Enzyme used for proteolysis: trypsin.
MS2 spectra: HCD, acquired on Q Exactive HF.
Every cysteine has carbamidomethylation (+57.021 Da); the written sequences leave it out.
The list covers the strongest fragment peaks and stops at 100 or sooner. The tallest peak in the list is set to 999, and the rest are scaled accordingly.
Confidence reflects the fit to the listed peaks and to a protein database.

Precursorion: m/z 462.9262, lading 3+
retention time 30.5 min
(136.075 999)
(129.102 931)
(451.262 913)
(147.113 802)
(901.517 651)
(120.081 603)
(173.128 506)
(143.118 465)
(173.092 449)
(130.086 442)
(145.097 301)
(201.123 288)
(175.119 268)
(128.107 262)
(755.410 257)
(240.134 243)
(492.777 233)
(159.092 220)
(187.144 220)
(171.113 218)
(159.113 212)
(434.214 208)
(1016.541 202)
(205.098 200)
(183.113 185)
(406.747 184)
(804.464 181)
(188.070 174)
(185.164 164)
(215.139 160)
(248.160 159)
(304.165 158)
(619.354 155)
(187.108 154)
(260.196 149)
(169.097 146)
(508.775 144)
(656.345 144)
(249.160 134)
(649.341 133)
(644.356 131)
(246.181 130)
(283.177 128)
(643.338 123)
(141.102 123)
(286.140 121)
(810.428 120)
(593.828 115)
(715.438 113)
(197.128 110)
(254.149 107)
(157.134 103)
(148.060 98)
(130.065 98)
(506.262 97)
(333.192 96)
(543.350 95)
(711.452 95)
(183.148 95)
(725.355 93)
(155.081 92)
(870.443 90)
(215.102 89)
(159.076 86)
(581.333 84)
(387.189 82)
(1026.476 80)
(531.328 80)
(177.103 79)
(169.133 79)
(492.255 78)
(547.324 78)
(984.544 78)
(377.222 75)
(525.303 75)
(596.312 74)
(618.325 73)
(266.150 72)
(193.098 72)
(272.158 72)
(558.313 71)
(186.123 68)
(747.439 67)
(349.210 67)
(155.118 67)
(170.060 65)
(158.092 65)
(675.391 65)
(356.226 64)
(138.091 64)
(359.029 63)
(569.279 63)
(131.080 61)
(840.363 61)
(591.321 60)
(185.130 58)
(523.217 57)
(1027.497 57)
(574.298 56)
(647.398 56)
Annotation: 147.113 y1; 246.181 y2; 377.222 y3; 506.262 y4; 619.354 y5; 747.439 y6; 804.464 y7; 901.517 y8; 451.262 y8^2; 1016.541 y9; 508.775 y9^2; 558.313 y10^2; 593.828 y11^2; 644.356 y12^2; 201.123 b2; 272.158 b3; 129.102 y1-H2O; 130.086 y1-NH3; 183.113 b2-H2O; 254.149 b3-H2O; 173.128 a2; 283.177 PGK internal; 286.140 AVD internal; 387.189 TAVD internal; 525.303 PGKIE internal; 656.345 PGKIEM internal
Putative IDs:
  VTAVDPGKIEMVK 99%
Modified residues: none | Molecular formula: C61H107N15O19S | Calculated mass: 1385.7588 Da | Error: -1.5 ppm | Explained intensity: 39% | Neutral mass: 1385.757 Da